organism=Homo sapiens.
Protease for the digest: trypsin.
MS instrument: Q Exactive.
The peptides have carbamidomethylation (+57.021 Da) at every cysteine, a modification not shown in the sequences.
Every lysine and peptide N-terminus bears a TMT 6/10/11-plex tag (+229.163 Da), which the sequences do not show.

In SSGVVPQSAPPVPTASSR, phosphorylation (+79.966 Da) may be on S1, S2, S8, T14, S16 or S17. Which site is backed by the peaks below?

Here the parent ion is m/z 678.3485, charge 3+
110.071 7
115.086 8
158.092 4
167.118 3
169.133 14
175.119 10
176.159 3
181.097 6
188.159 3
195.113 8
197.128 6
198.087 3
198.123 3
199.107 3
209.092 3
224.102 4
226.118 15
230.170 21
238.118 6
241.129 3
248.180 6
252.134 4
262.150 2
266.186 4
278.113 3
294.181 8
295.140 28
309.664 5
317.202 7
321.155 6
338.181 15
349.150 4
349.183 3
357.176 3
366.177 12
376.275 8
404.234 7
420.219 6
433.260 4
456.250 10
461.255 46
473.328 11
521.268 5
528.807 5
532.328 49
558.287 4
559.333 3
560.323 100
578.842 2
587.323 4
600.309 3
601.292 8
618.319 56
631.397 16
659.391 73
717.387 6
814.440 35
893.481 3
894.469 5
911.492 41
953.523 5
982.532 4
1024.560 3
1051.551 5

The assignment to S8 agrees with b(3) at 461.255, b(4) at 560.323 and b(5) at 659.391, while the assignment to S2 does not. Modification at S8 explains y(6) at 618.319, y(8) at 814.440 and y(9) at 911.492; modification at T14 does not. A modification at S8 accounts for b(3) at 461.255, b(4) at 560.323 and b(5) at 659.391, whereas one at S1 does not. The location is S8: SSGVVPQS(ph)APPVPTASSR.

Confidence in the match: 99%
Fragment annotation: 175.119 -> y(1), 262.150 -> y(2), 349.183 -> y(3), 420.219 -> y(4), 521.268 -> y(5), 618.319 -> y(6), 309.664 -> y(6)++, 717.387 -> y(7), 814.440 -> y(8), 911.492 -> y(9), 456.250 -> y(9)++, 982.532 -> y(10), 317.202 -> b(1), 404.234 -> b(2), 461.255 -> b(3), 560.323 -> b(4), 659.391 -> b(5), 158.092 -> y(1)-NH3, 252.134 -> y(5)-H2O++, 600.309 -> y(6)-H2O, 601.292 -> y(6)-NH3, 893.481 -> y(9)-H2O, 894.469 -> y(9)-NH3, 1051.551 -> y(11)-H3PO4, 953.523 -> b(8)-H3PO4, 1024.560 -> b(9)-H3PO4, 433.260 -> a(3), 532.328 -> a(4), 631.397 -> a(5), 167.118 -> internal-PP-CO, 169.133 -> internal-VP-CO, 181.097 -> internal-PT-H2O, 195.113 -> internal-PP, 197.128 -> internal-VP, 198.123 -> internal-PQ-CO, 199.107 -> internal-PT, 226.118 -> internal-PQ, 294.181 -> internal-PPV, 357.176 -> internal-PTAS, 230.170 -> cleaved tag